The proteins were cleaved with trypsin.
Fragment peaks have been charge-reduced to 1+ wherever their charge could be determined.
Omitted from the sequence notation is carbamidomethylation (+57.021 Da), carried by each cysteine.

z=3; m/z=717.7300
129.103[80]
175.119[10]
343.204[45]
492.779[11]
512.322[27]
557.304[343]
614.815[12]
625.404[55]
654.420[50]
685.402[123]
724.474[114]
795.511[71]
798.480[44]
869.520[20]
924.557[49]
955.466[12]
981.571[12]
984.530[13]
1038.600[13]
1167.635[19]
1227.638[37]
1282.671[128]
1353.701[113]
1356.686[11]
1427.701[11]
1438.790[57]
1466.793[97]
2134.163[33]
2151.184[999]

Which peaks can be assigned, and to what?
- 175.119: y1
- 557.304: y5
- 685.402: y6
- 343.204: y6 2+
- 798.480: y7
- 869.520: y8
- 984.530: y9
- 492.779: y9 2+
- 1227.638: y12
- 1356.686: y13
- 1427.701: y14
- 512.322: b4
- 625.404: b5
- 724.474: b6
- 795.511: b7
- 924.557: b8
- 981.571: b9
- 1038.600: b10
- 1167.635: b11
- 1282.671: b12
- 1353.701: b13
- 1466.793: b14
- 1438.790: a14
- 2151.184: precursor

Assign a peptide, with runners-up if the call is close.
RILELVAEGGEDAIKPSPTR
Conf.: very high, 99%
Other candidates: none

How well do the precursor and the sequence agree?
Using the theoretical m/z of 717.7305, one obtains an error of -0.6 ppm.

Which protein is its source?
SFRICE_007438 (SFRICE_007438, A0A2H1VQ17, Spodoptera frugiperda), residues 361 to 380 (other genes whose proteins hold it: 2).

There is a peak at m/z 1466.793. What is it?
The peak at m/z 1466.793 is the ion b14, which here means the first 14 residues (RILELVAEGGEDAI), charge 1+.

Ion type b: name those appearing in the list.
b4, b5, b6, b7, b8, b9, b10, b11, b12, b13 and b14.